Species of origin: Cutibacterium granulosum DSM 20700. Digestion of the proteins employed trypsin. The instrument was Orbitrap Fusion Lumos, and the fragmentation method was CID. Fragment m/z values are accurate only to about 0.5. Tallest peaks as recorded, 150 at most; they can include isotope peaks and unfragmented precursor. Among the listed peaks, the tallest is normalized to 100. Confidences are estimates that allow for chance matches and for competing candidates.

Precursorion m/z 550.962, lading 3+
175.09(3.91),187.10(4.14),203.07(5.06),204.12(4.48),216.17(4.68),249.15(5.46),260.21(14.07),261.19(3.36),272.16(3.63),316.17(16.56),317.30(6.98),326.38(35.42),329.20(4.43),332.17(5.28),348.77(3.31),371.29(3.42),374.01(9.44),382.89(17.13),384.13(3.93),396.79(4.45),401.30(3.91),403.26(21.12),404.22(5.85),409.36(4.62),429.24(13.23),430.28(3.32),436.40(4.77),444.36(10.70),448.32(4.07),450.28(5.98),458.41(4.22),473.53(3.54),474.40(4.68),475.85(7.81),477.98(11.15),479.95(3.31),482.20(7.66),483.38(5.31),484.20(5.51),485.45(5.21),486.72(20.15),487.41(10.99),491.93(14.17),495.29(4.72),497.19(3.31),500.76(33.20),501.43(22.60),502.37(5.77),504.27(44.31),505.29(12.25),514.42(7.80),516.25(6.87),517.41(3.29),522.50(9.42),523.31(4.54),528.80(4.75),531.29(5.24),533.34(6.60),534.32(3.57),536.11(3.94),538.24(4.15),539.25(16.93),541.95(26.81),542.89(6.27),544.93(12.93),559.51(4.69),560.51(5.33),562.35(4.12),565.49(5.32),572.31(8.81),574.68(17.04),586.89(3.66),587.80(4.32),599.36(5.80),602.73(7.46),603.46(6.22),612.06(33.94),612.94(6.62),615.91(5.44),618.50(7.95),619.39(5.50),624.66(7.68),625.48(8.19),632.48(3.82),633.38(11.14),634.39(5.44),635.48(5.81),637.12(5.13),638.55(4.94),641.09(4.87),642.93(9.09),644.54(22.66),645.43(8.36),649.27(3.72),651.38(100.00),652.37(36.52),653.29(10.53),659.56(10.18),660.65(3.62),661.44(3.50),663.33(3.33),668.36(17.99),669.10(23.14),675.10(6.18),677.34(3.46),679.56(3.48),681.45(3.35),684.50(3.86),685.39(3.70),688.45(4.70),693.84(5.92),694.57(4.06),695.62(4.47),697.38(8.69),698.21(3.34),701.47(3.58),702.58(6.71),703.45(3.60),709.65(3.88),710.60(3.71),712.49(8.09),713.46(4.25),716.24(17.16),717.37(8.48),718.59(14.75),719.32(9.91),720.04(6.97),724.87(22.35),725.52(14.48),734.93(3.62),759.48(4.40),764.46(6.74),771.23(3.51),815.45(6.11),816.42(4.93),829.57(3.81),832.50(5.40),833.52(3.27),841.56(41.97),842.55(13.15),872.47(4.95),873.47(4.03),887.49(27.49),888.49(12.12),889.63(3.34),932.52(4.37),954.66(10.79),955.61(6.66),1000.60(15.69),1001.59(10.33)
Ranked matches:
1. SDLLSKN[Deamidated]GAIFTAQGK [probable]
Modified residues: deamidation on N7; Intensity explained: 42%; Bond coverage: 10 of 15; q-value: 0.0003
Peaks accounted for: a2 at 175.09, b2 at 203.07, b3 at 316.17, y6(2+) at 326.38, y3 at 332.17, y7(2+) at 382.89, y4 at 403.26, y4 isotope at 404.22, b4 at 429.24, b4 isotope at 430.28, b9(2+) at 444.36, b10-H2O(2+) at 491.93, b10(2+) at 500.76, y5 at 504.27, y5 isotope at 505.29, b11(2+) at 574.68, y12(2+) at 612.06, y6-H2O at 633.38, b6 at 644.54, b6 isotope at 645.43, y6 at 651.38, y6 isotope at 652.37, y13-H2O(2+) at 659.56, y13(2+) at 668.36, y14(2+) or b14(2+) at 724.87, b7 at 759.48, y7 at 764.46, b9 at 887.49, b9 isotope at 888.49, b10 at 1000.60, b10 isotope at 1001.59